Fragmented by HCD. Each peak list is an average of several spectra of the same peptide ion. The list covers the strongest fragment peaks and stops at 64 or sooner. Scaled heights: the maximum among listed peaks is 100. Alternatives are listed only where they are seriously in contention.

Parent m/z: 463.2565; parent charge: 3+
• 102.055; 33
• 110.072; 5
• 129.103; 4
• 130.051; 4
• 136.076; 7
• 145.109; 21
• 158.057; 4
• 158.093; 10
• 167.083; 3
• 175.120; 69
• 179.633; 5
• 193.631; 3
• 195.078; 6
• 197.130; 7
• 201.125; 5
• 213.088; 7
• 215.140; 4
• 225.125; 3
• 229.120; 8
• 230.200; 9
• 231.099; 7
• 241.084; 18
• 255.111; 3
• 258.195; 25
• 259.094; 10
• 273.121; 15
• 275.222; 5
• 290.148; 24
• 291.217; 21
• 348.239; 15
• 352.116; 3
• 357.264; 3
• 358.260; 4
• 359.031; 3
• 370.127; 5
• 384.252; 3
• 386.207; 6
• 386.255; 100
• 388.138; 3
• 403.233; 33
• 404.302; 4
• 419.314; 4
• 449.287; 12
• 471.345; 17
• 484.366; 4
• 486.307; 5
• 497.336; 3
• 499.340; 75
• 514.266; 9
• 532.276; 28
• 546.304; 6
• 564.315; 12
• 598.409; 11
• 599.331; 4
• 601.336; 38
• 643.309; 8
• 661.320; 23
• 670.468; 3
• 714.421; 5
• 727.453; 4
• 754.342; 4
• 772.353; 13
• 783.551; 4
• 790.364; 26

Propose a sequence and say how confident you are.
1) [iTRAQ4plex]-IQLVEEELDR, probability 0.99

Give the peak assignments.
[(175.120, "y1"), (290.148, "y2"), (403.233, "y3"), (532.276, "y4"), (661.320, "y5"), (790.364, "y6"), (258.195, "b1"), (386.255, "b2"), (499.340, "b3"), (598.409, "b4"), (727.453, "b5"), (158.093, "y1-NH3"), (273.121, "y2-NH3"), (386.207, "y3-NH3"), (514.266, "y4-H2O"), (643.309, "y5-H2O"), (772.353, "y6-H2O"), (230.200, "a1"), (358.260, "a2"), (471.345, "a3"), (201.125, "int. VE-CO"), (229.120, "int. VE"), (231.099, "int. EE-CO"), (241.084, "int. EE-H2O"), (259.094, "int. EE"), (370.127, "int. EEE-H2O"), (388.138, "int. EEE"), (102.055, "E immonium"), (145.109, "tag ion")]